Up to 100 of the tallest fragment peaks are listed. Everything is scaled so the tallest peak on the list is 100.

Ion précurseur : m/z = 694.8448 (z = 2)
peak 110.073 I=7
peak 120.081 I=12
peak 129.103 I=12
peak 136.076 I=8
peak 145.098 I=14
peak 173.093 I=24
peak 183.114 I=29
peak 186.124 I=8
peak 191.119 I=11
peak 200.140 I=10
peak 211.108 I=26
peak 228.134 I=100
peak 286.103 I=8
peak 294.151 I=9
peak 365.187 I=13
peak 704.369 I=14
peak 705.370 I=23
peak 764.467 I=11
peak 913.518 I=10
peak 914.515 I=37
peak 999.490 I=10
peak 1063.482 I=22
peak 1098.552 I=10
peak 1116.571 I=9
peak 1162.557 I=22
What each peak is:
294.151: y2 +M(ox)K
365.187: y3 +A
704.369: y6 +PEL
228.134: b2 +LN
129.103: y1-18
211.108: b2-17
200.140: a2
ID: LNVDENPELAM(ox)K (90%)
Formula: C58H97N15O22S; Explained intensity: 40%; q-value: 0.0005; Measured neutral mass: 1387.675 Da; Order not fixed by the main ion series: L1-N2, V3-N6, P7-L9, M11-K12

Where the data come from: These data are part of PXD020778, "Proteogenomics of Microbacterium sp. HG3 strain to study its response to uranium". The sample originates from Microbacterium sp. Digestion was done with trypsin. Acquisition was done on Q Exactive HF.